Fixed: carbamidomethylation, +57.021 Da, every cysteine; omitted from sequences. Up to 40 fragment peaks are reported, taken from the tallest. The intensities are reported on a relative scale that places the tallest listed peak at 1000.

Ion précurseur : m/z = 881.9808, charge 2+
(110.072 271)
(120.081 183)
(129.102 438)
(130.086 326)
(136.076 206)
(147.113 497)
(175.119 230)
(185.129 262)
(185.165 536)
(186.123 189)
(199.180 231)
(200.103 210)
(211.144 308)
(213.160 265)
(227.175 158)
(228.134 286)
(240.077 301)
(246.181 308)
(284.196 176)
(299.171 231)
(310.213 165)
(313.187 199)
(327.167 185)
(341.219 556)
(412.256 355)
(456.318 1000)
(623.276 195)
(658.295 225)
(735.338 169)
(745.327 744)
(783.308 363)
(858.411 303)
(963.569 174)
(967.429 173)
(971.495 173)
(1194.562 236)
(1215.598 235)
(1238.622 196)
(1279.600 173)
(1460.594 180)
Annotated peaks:
147.113,y1
246.181,y2
456.318,y4
963.569,y8
1238.622,y10
213.160,b2
341.219,b3
412.256,b4
1194.562,b10
129.102,y1-H2O
130.086,y1-NH3
185.165,a2
185.129,internal AL
200.103,internal QA
211.144,internal IP
228.134,internal VQ
299.171,internal VQA
310.213,internal PLV
313.187,internal QAL
110.072,imm H
Possible identities: {"LVQALCN[+0.9840]EHQIPLVK": "very strong"}
Molecular formula: C78H131N21O23S
Mass error: +1.3 ppm
Matched intensity: 59%

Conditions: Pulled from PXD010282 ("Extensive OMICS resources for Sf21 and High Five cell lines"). Species in the dataset: Spodoptera frugiperda and Trichoplusia ni. The sample: strain: Sf21; material: cells; extract: tryptic peptides, high pH reversed-phase prefractionated; method: MaxQuant Andromeda peak list, HCD FTMS. The proteins had been digested by trypsin. Peaks come from MaxQuant's processed lists, in which most multiply charged fragments are given as 1+.